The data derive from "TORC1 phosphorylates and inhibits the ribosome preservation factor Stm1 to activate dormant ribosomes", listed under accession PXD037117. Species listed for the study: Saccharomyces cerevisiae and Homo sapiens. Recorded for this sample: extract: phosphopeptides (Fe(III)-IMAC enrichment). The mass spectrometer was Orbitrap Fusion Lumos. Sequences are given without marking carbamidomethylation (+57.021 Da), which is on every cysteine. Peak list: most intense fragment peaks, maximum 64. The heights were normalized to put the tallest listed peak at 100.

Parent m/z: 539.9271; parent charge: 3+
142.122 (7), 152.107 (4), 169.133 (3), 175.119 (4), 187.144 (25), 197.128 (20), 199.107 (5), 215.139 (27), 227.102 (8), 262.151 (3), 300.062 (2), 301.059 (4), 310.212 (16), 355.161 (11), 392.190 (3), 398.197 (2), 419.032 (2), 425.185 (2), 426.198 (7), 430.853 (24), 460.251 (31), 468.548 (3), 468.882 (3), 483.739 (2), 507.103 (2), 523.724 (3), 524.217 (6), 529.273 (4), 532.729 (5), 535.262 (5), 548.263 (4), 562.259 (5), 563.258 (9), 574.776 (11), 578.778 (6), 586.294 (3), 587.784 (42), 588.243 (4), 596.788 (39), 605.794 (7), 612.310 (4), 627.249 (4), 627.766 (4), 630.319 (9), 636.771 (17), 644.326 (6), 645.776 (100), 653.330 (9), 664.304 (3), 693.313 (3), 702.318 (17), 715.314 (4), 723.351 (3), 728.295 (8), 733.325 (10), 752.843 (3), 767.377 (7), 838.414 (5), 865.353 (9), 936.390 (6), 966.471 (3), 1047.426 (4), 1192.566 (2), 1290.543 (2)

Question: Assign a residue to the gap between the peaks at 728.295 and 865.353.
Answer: Observed 137.058, residue mass 137.059, matched to histidine (H).

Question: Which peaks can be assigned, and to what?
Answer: y1 (175.12) | y2 (262.15) | y4 (460.25) | y5 (627.25) | y6 (728.30) | y7 (865.35) | y8 (936.39) | y9^2+ (532.73) | y11 (1290.54) | y11^2+ (645.78) | y11^3+ (430.85) | y12^2+ (702.32) | y12^3+ (468.55) | y13^2+ (752.84) | b2 (215.14) | y5-98 (529.27) | y6-98 (630.32) | y7-98 (767.38) | y8-98 (838.41) | y9-98 (966.47) | y9-17 (1047.43) | y9-98^2+ (483.74) | y9-18^2+ (523.72) | y9-17^2+ (524.22) | y10-98^2+ (548.26) | y10-18^2+ (588.24) | y11-98 (1192.57) | y11-98^2+ (596.79) | y11-18^2+ (636.77) | y12-98^2+ (653.33) | y12-18^2+ (693.31) | b2-18 (197.13) | b3-18 (310.21) | a2 (187.14) | internal PT (199.11) | internal PE (227.10) | internal PEQ (355.16) | internal PEQA (426.20) | internal PEQAH (563.26) | internal PEQAHT (664.30) | y12^3+ 13C (468.88)

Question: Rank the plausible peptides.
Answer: LTIPEQAHTS[Phospho]PTSR (very strong, 98%)